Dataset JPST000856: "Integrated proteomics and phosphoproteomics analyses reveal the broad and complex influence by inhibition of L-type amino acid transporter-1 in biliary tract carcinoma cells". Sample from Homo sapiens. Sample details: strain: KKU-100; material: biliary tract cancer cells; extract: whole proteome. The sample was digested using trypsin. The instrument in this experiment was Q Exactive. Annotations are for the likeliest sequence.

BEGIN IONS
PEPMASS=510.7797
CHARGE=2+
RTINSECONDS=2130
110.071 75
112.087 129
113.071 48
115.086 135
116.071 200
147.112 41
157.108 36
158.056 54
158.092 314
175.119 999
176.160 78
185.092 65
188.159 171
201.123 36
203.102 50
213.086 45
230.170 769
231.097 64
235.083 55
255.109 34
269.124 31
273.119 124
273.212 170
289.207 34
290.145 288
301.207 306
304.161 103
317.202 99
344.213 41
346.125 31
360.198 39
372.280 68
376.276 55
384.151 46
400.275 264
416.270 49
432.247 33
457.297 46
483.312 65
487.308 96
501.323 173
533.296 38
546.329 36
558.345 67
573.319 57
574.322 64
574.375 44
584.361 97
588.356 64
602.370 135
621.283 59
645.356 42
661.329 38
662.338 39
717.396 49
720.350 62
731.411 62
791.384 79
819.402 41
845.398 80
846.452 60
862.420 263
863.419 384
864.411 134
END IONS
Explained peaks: 175.119 (y1+ +R), 290.145 (y2+ +D), 621.283 (y5+ +TTE), 720.350 (y6+ +V), 301.207 (b1+ +(tmt)-A), 400.275 (b2+ +V), 501.323 (b3+ +T), 602.370 (b4+ +T), 731.411 (b5+ +E), 157.108 (y1-H2O+), 158.092 (y1-NH3+), 273.119 (y2-NH3+), 483.312 (b3-H2O+), 584.361 (b4-H2O+), 273.212 (a1+), 372.280 (a2+), 574.375 (a4+), 185.092 (internal TT-H2O), 201.123 (internal VT), 203.102 (internal TT), 213.086 (internal TE-H2O), 231.097 (internal TE), 346.125 (internal TED), 112.087 (Imm-R-NH3), 230.170 (cleaved tag)
Putative IDs:
1. (tmt)-AVTTEDR, probability 99%
Modifications: a TMT 6/10/11-plex tag on the N-terminus | Error: -0.2 ppm | Bonds covered: 6 of 6 | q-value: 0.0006 | From protein: Signal peptide peptidase-like 2A (SPPL2A, Q8TCT8) | Neutral mass: 1019.545 Da